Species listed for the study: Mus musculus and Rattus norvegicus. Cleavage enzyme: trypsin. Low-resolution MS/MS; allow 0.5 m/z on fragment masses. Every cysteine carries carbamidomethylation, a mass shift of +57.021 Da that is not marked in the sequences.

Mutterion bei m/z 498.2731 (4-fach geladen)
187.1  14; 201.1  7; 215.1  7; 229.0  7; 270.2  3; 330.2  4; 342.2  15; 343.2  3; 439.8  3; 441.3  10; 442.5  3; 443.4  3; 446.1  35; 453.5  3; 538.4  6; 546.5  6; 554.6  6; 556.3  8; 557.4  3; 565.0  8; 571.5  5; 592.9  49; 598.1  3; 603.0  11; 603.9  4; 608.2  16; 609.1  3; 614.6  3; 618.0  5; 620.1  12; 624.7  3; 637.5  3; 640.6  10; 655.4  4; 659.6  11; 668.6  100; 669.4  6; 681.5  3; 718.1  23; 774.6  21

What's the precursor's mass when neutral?
The value is 1989.063 Da, the product of (m/z − 1.00728) and 4.

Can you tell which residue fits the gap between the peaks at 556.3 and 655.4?
Gap 99.1: valine (V), residue mass 99.1.

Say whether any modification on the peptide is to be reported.
None.

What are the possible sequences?
TLDLLVPPHKPDEMTVGK - near certain, 99%

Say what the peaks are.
[(187.1, "a2 or y2-NH3"), (215.1, "b2"), (330.2, "b3"), (446.1, "y12³⁺"), (556.3, "b5"), (557.4, "b5 isotope"), (571.5, "y10²⁺"), (592.9, "y16³⁺"), (620.1, "y11²⁺"), (655.4, "b6"), (668.6, "y12²⁺"), (718.1, "y13²⁺"), (774.6, "y14²⁺")]

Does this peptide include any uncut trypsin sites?
Zero.

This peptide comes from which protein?
Voltage-dependent N-type calcium channel subunit alpha-1B (Cacna1b, O55017, Mus musculus), residues 1827 to 1844; number of other genes with the same peptide: 2.

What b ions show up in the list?
b2, b3, b5 and b6.

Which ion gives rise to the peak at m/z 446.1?
The ion at m/z 446.1 is y12³⁺, corresponding to the last 12 residues (PPHKPDEMTVGK), charge 3+.